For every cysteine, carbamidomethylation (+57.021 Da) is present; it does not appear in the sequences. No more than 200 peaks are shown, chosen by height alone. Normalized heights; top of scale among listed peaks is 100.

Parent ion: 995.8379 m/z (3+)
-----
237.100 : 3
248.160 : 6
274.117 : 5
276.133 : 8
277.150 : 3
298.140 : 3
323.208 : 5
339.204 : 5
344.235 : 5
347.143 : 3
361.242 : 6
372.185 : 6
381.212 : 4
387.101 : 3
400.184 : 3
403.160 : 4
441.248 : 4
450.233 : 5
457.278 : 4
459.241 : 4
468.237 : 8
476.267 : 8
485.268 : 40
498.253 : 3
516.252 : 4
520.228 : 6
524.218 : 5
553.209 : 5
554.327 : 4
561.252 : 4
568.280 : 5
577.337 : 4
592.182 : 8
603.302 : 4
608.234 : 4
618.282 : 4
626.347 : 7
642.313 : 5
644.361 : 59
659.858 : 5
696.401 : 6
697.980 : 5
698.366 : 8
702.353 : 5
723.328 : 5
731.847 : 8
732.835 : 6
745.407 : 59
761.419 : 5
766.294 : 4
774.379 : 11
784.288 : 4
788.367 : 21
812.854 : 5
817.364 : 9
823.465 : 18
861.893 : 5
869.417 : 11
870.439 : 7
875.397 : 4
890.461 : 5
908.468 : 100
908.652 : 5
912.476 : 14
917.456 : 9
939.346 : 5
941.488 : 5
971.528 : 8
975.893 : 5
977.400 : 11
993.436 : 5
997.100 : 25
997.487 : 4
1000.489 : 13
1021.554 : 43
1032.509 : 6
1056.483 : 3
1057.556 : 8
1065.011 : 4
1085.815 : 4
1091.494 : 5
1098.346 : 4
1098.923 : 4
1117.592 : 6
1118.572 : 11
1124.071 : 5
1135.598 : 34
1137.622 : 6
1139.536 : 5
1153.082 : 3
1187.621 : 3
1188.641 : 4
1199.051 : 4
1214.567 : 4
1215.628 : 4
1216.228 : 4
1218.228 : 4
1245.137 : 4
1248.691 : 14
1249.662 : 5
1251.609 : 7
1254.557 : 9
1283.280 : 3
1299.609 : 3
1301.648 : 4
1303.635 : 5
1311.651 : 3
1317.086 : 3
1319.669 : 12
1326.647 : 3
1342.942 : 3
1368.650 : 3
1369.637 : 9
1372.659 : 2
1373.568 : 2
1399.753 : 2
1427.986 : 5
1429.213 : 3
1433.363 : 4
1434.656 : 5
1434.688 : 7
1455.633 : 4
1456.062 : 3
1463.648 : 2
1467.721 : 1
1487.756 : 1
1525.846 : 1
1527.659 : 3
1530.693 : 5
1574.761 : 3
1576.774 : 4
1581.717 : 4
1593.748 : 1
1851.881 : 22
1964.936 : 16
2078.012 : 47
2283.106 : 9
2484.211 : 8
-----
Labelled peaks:
- 248.160: y2 +TK
- 361.242: y3 +L
- 476.267: y4 +D
- 644.361: y6 +PA
- 745.407: y7 +T
- 908.468: y8 +Y
- 1021.554: y9 +I
- 1135.598: y10 +N
- 1248.691: y11 +L
- 1429.213: y24 2+
- 372.185: b3 +KEN
- 485.268: b4 +I
- 823.465: b7 +PLQ
- 1057.556: b9 +FS
- 1301.648: b11 +ED
- 1574.761: b13 +CL
- 869.417: b14 2+ +Y
- 1964.936: b16 +LN
- 2078.012: b17 +I
- 459.241: y4-NH3
- 626.347: y6-H2O
- 890.461: y8-H2O
- 1117.592: y10-H2O
- 1118.572: y10-NH3
- 2484.211: y21-NH3
- 468.237: b4-NH3
- 339.204: b6-H2O 2+
- 642.313: b11-H2O 2+
- 917.456: b15-NH3 2+
- 457.278: a4
- 276.133: int(QF)
- 498.253: int(PADLT)
Putative IDs:
  KENIPLQFSEDCLYLNIYTPADLTK (confident, 99%)
Calculated mass: 2984.4841 Da
Error: +2.6 ppm
Intensity explained: 50%
Bonds covered: 16 of 24
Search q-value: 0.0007
Protein's organism: Mus musculus
Measured neutral mass: 2984.492 Da
Order not fixed by the main ion series: E2-N3, P5-Q7, F8-S9, E10-D11, C12-L13, P20-A21, T24-K25

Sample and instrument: The specimen is from Mus musculus. Recorded for this sample: material: sperm from caudal epididymis; time: 8 weeks old; multiplexed genotypes: Tmem232 knockout and wild type. Proteins were subjected to digestion with trypsin. Spectra were acquired on timsTOF Pro. Peaks come from MaxQuant's processed lists, in which most multiply charged fragments are given as 1+.